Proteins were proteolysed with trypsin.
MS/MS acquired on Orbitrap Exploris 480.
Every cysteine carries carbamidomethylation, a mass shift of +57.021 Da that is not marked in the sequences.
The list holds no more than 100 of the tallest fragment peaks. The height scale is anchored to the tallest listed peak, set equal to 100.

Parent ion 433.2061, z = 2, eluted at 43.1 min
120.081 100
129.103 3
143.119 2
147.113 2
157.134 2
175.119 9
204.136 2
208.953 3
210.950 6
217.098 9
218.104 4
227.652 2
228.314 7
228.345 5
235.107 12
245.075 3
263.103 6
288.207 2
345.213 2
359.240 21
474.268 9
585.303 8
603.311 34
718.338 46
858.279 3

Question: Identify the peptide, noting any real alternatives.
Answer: FDEDAIR
Confidence: 99%

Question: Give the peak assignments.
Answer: 175.119 -> y1, 288.207 -> y2, 359.240 -> y3, 474.268 -> y4, 603.311 -> y5, 718.338 -> y6, 263.103 -> b2, 585.303 -> y5-H2O, 235.107 -> a2, 120.081 -> imm F

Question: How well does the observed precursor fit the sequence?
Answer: Computed m/z 433.2061, giving -0.1 ppm error.

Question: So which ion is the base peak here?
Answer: m/z 120.081: imm F, the immonium ion of phenylalanine.

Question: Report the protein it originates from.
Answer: Outer membrane protein beta-barrel domain-containing protein (NCTC10529_01693, A0AAX2J7N4), residues 66 to 72.